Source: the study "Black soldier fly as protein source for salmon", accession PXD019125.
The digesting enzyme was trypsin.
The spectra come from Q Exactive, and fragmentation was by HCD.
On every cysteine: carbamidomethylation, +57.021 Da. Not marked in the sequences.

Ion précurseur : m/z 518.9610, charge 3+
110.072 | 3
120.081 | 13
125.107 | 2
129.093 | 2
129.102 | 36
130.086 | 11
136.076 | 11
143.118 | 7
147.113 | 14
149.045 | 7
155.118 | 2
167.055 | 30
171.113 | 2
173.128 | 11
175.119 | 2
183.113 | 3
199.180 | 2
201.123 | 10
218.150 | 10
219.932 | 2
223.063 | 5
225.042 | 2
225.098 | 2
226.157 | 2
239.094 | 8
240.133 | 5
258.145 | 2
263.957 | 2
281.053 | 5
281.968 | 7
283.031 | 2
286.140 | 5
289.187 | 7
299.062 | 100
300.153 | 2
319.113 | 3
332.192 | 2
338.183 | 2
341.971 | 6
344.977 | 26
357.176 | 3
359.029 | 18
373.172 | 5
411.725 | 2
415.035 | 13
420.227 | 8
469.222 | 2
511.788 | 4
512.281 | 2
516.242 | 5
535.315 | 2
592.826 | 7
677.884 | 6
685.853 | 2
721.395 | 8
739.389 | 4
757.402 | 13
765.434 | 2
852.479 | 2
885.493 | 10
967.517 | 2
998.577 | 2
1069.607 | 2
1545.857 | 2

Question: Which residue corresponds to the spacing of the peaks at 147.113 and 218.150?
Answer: Observed difference: 71.037. Matching residue: alanine (A). Residue mass: 71.037.

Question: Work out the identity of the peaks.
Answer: 110.072 -> imm. H, 129.102 -> y1-H2O, 130.086 -> y1-NH3, 147.113 -> y1, 173.128 -> a2, 183.113 -> b2-H2O, 201.123 -> b2, 218.150 -> y2, 240.133 -> b3-H2O, 258.145 -> b3, 286.140 -> internal GLD, 289.187 -> y3, 300.153 -> internal LDA, 338.183 -> internal SHI, 357.176 -> internal GLDA, 373.172 -> internal SGLD, 420.227 -> y4, 469.222 -> internal SHIM, 511.788 -> b10++, 535.315 -> y10++, 592.826 -> y11++, 677.884 -> y13++, 721.395 -> y14++, 739.389 -> y7-H2O, 757.402 -> y7, 998.577 -> y9

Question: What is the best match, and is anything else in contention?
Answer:
#1 LSGLDALKSHIMAAK [0.99]

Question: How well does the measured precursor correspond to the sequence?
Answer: +0.8 ppm, based on a calculated m/z of 518.9606.

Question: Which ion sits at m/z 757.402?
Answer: The ion observed at m/z 757.402 is y7. It represents the last 7 residues (SHIMAAK), charge 1+.